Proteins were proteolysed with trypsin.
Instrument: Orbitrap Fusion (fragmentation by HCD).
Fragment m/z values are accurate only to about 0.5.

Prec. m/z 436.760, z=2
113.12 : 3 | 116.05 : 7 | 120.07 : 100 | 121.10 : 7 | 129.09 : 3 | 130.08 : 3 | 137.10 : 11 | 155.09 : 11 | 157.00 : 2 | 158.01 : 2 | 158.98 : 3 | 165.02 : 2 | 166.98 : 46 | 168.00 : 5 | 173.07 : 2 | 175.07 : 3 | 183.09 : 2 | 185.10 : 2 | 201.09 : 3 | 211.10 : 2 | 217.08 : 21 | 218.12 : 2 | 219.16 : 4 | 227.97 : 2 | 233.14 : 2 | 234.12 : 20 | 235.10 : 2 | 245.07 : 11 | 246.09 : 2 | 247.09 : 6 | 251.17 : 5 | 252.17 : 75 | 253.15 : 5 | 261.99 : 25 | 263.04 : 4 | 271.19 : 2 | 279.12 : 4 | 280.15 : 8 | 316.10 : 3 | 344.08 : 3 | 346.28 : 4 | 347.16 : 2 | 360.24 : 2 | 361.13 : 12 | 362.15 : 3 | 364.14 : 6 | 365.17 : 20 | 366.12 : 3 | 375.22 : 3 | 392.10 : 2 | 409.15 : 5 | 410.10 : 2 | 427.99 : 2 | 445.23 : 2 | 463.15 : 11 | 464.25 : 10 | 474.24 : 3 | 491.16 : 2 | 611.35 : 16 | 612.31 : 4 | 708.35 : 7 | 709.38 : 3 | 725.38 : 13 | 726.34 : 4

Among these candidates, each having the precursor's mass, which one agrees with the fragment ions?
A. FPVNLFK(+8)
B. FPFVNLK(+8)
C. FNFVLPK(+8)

Answer: C

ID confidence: firm
Fragment assignments: 137.10 y1-H2O; 155.09 y1; 234.12 a2 or y2-H2O; 245.07 b2-NH3; 252.17 y2; 261.99 b2; 365.17 y3; 366.12 y3 isotope; 392.10 b3-NH3; 409.15 b3; 464.25 y4; 611.35 y5; 612.31 y5 isotope; 708.35 y6-NH3; 709.38 y6-NH3 isotope; 725.38 y6; 726.34 y6 isotope